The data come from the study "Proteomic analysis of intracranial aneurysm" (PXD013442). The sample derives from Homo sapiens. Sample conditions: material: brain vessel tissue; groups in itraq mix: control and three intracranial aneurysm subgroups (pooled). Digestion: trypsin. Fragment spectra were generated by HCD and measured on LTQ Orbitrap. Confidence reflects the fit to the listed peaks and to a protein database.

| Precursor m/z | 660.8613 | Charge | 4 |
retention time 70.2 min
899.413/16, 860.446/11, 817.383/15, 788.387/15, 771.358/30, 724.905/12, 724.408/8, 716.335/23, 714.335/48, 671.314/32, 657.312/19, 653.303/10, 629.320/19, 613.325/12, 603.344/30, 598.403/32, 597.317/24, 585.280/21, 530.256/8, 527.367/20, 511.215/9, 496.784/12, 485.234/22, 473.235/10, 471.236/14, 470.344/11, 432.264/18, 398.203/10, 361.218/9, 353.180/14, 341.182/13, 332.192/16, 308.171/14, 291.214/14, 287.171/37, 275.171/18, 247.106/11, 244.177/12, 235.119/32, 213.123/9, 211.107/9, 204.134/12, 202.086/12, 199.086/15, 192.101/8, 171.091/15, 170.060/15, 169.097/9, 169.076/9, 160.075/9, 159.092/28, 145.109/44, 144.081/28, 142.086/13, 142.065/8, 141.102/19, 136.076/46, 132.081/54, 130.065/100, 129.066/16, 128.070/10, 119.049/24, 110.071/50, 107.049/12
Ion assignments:
y3 361.22
y5 603.34
y7 860.45
y10(2+) 597.32
b1 244.18
b3 470.34
b4 527.37
b5 598.40
b7(2+) 432.26
b8(2+) 496.78
b12(2+) 724.41
y4-17 473.24
H immonium 110.07
tag ion 145.11
b12(2+) iso1 724.91
Peptide: (itraq4)-VILGAHQEVNLEPHVQEIEVSR (high)
Mods: an iTRAQ 4-plex tag on the N-terminus
Chemical formula: C113[13C]3H190N33[15N]O36
Precursor error: +0.3 ppm
Intensity explained: 24%
Cleavages seen: 10 of 21
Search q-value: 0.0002
Protein: Plasminogen (PLG, P00747)
Location: 635-656
Precursor neutral mass: 2639.416 Da
Residues whose order the peaks leave open: H6-Q7, V9-E12, P13-V15, Q16-E17, I18-E19, V20-R22